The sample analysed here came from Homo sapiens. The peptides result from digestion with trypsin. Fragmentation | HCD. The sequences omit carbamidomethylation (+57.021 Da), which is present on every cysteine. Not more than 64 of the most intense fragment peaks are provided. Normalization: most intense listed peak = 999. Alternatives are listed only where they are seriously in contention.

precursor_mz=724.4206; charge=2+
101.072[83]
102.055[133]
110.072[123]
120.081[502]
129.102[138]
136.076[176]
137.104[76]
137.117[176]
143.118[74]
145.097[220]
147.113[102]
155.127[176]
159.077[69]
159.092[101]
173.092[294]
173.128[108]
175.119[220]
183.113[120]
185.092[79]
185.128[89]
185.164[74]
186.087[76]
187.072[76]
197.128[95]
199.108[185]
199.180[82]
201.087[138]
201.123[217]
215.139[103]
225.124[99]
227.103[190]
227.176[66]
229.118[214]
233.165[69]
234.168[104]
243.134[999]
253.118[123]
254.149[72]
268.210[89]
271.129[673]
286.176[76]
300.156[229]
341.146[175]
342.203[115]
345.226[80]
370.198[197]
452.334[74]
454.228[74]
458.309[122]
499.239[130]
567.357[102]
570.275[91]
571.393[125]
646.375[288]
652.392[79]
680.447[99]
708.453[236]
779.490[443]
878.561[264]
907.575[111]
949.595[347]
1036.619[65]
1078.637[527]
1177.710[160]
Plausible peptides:
* (+42.01)-DLVEAVAHILGIR | 0.99
PTMs: acetylation on the N-terminus; Theoretical neutral mass: 1446.8195 Da; Taxon: Homo sapiens; Observed mass: 1446.827 Da
Peak annotations:
imm E 102.055
imm H 110.072
EA-CO internal 173.092
y1 175.119
IL-CO internal 199.180
EA internal 201.087
VE-CO internal 201.123
IL internal 227.176
VE internal 229.118
a2 243.134
b2-H2O 253.118
b2 271.129
VEA internal 300.156
a3 342.203
y3 345.226
b3 370.198
y4 458.309
b4 499.239
b5 570.275
y5 571.393
y6 708.453
y7 779.490
y8 878.561
y9 949.595
y10 1078.637
y11 1177.710